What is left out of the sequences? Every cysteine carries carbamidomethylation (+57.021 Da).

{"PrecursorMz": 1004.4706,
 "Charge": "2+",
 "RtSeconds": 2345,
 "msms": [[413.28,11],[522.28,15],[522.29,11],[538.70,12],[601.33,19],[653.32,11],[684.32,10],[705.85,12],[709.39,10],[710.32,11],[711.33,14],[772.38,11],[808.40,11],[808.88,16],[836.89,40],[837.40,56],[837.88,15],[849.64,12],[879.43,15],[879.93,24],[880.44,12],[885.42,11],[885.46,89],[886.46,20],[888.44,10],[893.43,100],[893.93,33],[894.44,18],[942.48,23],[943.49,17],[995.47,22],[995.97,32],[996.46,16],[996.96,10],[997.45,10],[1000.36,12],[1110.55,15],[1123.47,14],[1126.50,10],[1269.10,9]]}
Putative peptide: NKGIGMGNIGPAGMGMEGIGF, high, 99%
PTMs: none | Formula: C85H138N24O26S3 | Share of listed intensity explained: 52% | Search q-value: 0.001 | Species: Homo sapiens | Neutral mass: 2006.927 Da | Order taken from the database: N1-I4, G5-M6, G7-N8, P11-A12, G13-M14, G20-F21
Interpreted peaks: 893.43 [b19++]; 885.46 [b9]; 836.89 [b18++]; 942.48 [b10]; 995.47 [prec-H2O++]; 886.46 [b9 isotope]; 601.33 [b6]; 943.49 [b10 isotope]; 522.28 [y5]; 1110.55 [b12]; 1123.47 [y12]; 413.28 [b4]; 653.32 [y6]; 808.40 [b17++]; 710.32 [y7]; 772.38 [b8]

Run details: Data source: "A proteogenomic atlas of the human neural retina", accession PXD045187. The sample originates from Homo sapiens. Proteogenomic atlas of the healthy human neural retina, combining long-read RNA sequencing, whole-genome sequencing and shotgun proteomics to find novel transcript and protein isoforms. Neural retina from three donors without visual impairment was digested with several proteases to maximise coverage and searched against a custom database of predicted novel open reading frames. Experimental condition: material: neural retina; clinical group: healthy (no visual impairment). The peptides result from digestion with chymotrypsin. Instrument for these spectra: timsTOF Pro 2. The fragment scans are low resolution (about ±0.5 m/z).